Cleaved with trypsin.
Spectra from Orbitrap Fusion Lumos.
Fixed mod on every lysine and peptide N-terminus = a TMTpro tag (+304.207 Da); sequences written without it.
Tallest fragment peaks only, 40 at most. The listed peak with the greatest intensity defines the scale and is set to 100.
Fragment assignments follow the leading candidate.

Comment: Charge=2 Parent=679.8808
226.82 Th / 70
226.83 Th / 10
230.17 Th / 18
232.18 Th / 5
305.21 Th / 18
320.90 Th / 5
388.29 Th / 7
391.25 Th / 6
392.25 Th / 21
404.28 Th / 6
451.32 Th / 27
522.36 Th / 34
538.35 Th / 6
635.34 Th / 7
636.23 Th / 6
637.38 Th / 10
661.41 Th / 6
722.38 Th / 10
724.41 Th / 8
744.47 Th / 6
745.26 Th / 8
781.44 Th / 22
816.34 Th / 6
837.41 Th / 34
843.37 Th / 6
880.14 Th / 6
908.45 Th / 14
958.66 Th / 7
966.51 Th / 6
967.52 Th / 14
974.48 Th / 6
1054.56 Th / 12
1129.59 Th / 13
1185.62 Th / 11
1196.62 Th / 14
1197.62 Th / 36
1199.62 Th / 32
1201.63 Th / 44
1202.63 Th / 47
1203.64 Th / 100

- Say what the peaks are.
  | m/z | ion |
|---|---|
| 837.41 | b5 |
| 522.36 | y2 |
| 451.32 | y1 |
| 781.44 | y5 |
| 392.25 | b1 |
| 305.21 | tag ion |
| 908.45 | b6 |
| 967.52 | y6 |
| 637.38 | y3 |
| 722.38 | b4 |
| 724.41 | y4 |
| 635.34 | b3 |

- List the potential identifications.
  SWGSDAK
Posterior probability: 0.99
Runners-up: nothing close

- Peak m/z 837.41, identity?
  Ion b5 is the peak at m/z 837.41: the first 5 residues (SWGSD), charge 1+.